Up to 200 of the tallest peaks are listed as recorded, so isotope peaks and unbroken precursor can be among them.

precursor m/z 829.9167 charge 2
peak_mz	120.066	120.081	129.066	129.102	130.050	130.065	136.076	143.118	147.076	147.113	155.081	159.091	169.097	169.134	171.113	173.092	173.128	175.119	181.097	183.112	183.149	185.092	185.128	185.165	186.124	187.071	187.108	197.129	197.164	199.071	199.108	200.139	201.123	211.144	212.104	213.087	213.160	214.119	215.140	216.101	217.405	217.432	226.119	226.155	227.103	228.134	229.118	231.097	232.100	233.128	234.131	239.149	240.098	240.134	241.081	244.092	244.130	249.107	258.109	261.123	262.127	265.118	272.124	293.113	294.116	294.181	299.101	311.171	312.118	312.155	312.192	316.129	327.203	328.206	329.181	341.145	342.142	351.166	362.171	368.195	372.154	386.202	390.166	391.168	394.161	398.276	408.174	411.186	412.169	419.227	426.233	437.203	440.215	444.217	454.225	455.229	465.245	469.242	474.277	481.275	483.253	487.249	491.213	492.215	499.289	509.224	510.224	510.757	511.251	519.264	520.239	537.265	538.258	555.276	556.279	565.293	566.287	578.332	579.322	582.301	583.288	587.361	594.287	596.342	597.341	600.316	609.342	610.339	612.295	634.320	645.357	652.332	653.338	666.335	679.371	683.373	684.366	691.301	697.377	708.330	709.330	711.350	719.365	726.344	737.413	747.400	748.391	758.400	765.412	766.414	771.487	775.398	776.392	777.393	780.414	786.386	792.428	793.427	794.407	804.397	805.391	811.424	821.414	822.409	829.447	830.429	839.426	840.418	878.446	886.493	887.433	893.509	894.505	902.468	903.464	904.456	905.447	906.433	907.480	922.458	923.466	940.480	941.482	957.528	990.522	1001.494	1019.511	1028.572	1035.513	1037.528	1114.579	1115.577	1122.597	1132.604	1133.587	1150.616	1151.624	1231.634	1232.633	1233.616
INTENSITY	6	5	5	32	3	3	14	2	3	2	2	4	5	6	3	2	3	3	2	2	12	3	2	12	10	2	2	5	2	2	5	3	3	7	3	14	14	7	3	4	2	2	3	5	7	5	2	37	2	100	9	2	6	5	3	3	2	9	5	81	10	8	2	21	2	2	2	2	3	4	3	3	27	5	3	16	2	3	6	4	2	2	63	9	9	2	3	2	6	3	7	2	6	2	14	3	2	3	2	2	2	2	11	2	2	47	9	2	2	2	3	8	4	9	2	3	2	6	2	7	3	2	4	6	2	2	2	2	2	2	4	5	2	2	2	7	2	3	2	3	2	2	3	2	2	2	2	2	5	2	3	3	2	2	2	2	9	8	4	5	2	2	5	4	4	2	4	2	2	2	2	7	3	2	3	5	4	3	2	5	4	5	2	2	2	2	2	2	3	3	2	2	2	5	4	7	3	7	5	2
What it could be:
#1 EQKPENITPIPYET [very high, 99%]
Modified residues: none | Chemical formula: C74H115N17O26 | Precursor mass error: -0.6 ppm | Intensity explained: 32% | Bond coverage: 12 of 13 | Protein match: 60S ribosomal protein L21-A (AA0117_g11844, A0A177E366) | Residues: 145-158 | Observed mass: 1657.819 Da | Specificity: one end was not made by the enzyme
Ion assignments: 120.07 (y1); 136.08 (imm. Y); 231.10 (y2-H2O); 232.10 (y2-H2O M+1); 240.10 (b2-H2O); 241.08 (b2-NH3); 249.11 (y2); 258.11 (b2); 294.18 (internal ITP-H2O); 311.17 (internal NIT-H2O); 312.19 (internal ITP); 329.18 (internal NIT); 341.15 (internal PEN); 368.20 (b3-H2O); 372.15 (internal PYE-H2O); 386.20 (b3); 390.17 (internal PYE); 391.17 (internal PYE M+1); 394.16 (y3-H2O); 412.17 (y3); 426.23 (internal NITP); 465.25 (b4-H2O); 469.24 (internal KPEN); 483.25 (b4); 491.21 (y4-H2O); 492.22 (y4-H2O M+1); 509.22 (y4); 510.22 (y4 M+1); 510.76 (b9-NH3++); 519.26 (b9++); 555.28 (internal PENIT); 556.28 (internal PENIT M+1); 594.29 (b5-H2O); 612.30 (b5); 652.33 (internal PENITP); 653.34 (internal PENITP M+1); 708.33 (b6-H2O); 709.33 (b6-H2O M+1); 719.37 (y6); 726.34 (b6); 821.41 (precursor-NH3++); 839.43 (b7); 922.46 (b8-H2O); 923.47 (b8-H2O M+1); 940.48 (b8); 941.48 (b8 M+1); 1019.51 (b9-H2O); 1037.53 (b9); 1132.60 (b10-H2O); 1133.59 (b10-NH3); 1150.62 (b10); 1151.62 (b10 M+1)

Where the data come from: Experimental condition: organism: Alternaria alternata; material: resting conidia. Proteolysis was carried out with trypsin. Instrument: Q Exactive.